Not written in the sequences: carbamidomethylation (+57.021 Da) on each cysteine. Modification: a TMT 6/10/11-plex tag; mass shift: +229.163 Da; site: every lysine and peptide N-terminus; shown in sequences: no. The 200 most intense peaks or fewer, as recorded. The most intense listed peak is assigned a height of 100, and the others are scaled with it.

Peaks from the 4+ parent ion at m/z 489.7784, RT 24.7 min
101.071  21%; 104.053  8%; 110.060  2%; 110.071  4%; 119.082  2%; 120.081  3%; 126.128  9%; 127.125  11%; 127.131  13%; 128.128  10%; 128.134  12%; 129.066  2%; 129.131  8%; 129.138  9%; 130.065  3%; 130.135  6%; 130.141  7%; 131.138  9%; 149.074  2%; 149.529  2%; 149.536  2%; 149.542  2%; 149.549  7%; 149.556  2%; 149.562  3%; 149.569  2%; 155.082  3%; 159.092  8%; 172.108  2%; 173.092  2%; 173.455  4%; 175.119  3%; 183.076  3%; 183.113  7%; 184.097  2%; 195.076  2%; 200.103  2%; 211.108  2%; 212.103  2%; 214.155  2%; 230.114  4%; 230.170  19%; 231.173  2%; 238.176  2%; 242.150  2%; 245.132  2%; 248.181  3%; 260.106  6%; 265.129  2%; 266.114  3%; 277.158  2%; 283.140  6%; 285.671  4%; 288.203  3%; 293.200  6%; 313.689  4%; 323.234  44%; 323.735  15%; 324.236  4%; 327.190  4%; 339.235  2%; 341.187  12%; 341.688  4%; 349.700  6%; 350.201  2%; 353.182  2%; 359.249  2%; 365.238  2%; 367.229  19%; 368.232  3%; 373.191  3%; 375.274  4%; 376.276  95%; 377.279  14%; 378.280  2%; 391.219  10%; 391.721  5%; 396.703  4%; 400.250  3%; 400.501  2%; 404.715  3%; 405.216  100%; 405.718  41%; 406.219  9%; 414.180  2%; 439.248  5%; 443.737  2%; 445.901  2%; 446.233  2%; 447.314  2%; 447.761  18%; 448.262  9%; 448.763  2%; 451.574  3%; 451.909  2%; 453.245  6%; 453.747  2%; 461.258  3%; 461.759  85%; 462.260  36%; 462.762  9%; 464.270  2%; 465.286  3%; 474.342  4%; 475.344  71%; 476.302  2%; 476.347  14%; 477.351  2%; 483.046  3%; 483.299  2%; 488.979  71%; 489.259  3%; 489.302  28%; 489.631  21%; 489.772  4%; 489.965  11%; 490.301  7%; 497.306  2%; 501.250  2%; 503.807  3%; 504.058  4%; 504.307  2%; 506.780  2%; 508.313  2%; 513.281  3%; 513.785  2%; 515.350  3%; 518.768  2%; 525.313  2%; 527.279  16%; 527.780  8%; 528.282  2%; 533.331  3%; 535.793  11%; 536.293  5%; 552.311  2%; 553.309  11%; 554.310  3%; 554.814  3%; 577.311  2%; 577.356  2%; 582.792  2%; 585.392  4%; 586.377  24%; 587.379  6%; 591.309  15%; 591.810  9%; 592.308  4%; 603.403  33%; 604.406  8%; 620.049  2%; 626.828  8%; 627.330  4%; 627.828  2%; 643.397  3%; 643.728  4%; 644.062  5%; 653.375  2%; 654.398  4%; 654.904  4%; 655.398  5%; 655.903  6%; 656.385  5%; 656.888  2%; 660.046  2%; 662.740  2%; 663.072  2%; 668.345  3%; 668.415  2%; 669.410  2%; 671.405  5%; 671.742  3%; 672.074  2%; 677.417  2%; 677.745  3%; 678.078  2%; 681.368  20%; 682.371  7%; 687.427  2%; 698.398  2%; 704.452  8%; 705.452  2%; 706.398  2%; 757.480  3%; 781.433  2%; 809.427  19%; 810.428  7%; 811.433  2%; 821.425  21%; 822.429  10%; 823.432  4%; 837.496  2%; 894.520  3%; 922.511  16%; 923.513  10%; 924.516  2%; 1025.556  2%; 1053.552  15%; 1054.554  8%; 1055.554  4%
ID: HWQQLMQATQVK
Match confidence: 99%
Modifications: only the fixed ones
Elemental formula: C82[13C]8H144N22[15N]2O22S
Monoisotopic mass: 1955.0817 Da
Intensity explained: 65%
Bonds covered: 11 of 11
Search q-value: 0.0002
Protein: Dynein axonemal heavy chain 17 (DNAH17, Q9UFH2)
Species: Homo sapiens
Observed mass: 1955.084 Da
Order not shown by the fragments: none
Labelled peaks: imm. Q at 101.071, imm. M at 104.053, imm. H at 110.071, tag reporter at 126.128, tag reporter at 127.125, tag reporter at 127.131, tag reporter at 128.128, tag reporter at 128.134, tag reporter at 129.131, tag reporter at 129.138, tag reporter at 130.135, tag reporter at 130.141, tag reporter at 131.138, int(AT-H2O) at 155.082, imm. W at 159.092, int(QA-CO) at 172.108, int(AT) at 173.092, int(QA) at 200.103, int(TQ-H2O) at 212.103, int(QL-CO) at 214.155, int(TQ) at 230.114, tag ion at 230.170, tag ion M+1 at 231.173, y2++ at 238.176, int(QL) at 242.150, int(LM) at 245.132, int(MQ) at 260.106, b2++ at 277.158, a1 at 339.235, b3++ at 341.187, b3++ M+1 at 341.688, y1-NH3 at 359.249, b1 at 367.229, b1 M+1 at 368.232, int(QLM) at 373.191, y1 at 376.276, y1 M+1 at 377.279, y1 M+2 at 378.280, b4-NH3++ at 396.703, b4++ at 405.216, b4++ M+1 at 405.718, b4++ M+2 at 406.219, b5-NH3++ at 453.245, b5-NH3++ M+1 at 453.747, b5++ at 461.759, b5++ M+1 at 462.260, b5++ M+2 at 462.762, y2 at 475.344, y2 M+1 at 476.347, y2 M+2 at 477.351, int(QQLM) at 501.250, b6-NH3++ at 518.768, a2 at 525.313, b6++ at 527.279, b6++ M+1 at 527.780, b6++ M+2 at 528.282, b2 at 553.309, b2 M+1 at 554.310, b7-NH3++ at 582.792, y3-H2O at 585.392, y3-NH3 at 586.377, y3-NH3 M+1 at 587.379, b7++ at 591.309, b7++ M+1 at 591.810, b7++ M+2 at 592.308, y3 at 603.403, y3 M+1 at 604.406, b8++ at 626.828, b8++ M+1 at 627.330, b8++ M+2 at 627.828, a3 at 653.375, b9-H2O++ at 668.345, b3 at 681.368, b3 M+1 at 682.371, y4-NH3 at 687.427, y4 at 704.452, y4 M+1 at 705.452, y5-H2O at 757.480, a4 at 781.433, b4 at 809.427, b4 M+1 at 810.428, b4 M+2 at 811.433, a5 at 894.520, b5 at 922.511, b5 M+1 at 923.513, b5 M+2 at 924.516, a6 at 1025.556, b6 at 1053.552, b6 M+1 at 1054.554, b6 M+2 at 1055.554

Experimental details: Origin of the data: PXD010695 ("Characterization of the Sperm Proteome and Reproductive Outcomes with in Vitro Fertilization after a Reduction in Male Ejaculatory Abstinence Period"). The biological source of the sample is Homo sapiens. Recorded for this sample: material: sperm from semen; clinical group: normal. For digestion, trypsin was used. Fragment spectra were generated by HCD and measured on Orbitrap Fusion.